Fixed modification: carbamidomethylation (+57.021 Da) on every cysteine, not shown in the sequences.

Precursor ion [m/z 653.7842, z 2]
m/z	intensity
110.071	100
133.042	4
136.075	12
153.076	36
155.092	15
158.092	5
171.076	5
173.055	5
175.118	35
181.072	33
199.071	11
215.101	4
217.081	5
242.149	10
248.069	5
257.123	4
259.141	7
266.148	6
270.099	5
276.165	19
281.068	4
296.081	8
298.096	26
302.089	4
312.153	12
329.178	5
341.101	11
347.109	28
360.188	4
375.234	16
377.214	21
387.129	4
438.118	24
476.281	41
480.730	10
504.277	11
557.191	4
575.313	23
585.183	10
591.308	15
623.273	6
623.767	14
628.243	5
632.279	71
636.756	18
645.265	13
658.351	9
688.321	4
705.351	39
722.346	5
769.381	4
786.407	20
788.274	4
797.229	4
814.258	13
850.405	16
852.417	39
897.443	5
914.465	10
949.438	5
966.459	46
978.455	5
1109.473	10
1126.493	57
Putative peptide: [Carbamyl]-HCNFNDVTTR
How sure: confident
Modified residues: carbamylation on the N-terminus | Matched intensity: 58% | Bonds covered: 9 of 9
Peak annotations: 110.071 = immonium H; 1126.493 = y9; 966.459 = y8; 476.281 = y4; 705.351 = y6; 852.417 = y7; 153.076 = a1; 175.118 = y1; 181.072 = b1; 438.118 = b3-NH3; 377.214 = y3; 276.165 = y2; 591.308 = y5; 645.265 = prec-NH3++; 814.258 = b6-NH3; 341.101 = b2; 1109.473 = y9-NH3; 585.183 = b4-NH3; 259.141 = y2-NH3; 949.438 = y8-NH3; 158.092 = y1-NH3; 133.042 = immonium C(cam); 688.321 = y6-NH3; 215.101 = internal DV; 360.188 = y3-NH3

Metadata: Sample organism: Homo sapiens. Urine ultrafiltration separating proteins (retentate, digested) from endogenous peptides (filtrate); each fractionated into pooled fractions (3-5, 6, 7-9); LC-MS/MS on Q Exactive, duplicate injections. Experimental condition: material: urine; clinical group: healthy; extract: protein fraction (ultrafiltration retentate, digested); fraction: fraction 3-5; method: LC-MS/MS, Q Exactive. Fragmentation type: HCD.